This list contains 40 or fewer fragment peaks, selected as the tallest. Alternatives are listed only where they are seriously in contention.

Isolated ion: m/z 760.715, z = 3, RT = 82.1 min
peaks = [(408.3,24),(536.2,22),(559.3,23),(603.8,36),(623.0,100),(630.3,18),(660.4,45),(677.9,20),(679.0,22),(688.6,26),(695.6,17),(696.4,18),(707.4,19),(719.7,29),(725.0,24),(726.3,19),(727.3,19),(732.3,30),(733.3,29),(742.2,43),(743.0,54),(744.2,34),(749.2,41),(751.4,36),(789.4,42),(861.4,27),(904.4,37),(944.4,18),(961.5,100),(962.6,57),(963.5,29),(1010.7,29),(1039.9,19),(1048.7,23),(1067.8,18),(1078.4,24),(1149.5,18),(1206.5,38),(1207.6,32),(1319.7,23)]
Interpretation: IAFGAVFDAADAGLGDGPVQFNK
Certainty: high, 99%
Calculated mass: 2279.1222 Da
Explained intensity: 52%
Cleavages seen: 13 of 22
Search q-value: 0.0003
Labelled peaks: {"y3": 408.3, "y4": 536.2, "b6": 559.3, "b13^2": 603.8, "b14^2": 660.4, "y6": 732.3, "y7": 789.4, "y17^2": 861.4, "y8": 904.4, "y9-NH3": 944.4, "y9": 961.5, "y9 isotope": 962.6, "b21^2": 1010.7, "y21^2": 1048.7, "b22^2": 1067.8, "b11": 1078.4, "b12": 1149.5, "b13": 1206.5, "b13 isotope": 1207.6, "b14": 1319.7}

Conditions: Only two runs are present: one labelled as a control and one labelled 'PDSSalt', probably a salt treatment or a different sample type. The peptides come from proteins digested with trypsin. The method of fragmentation was CID. Fragment m/z values are accurate only to about 0.5.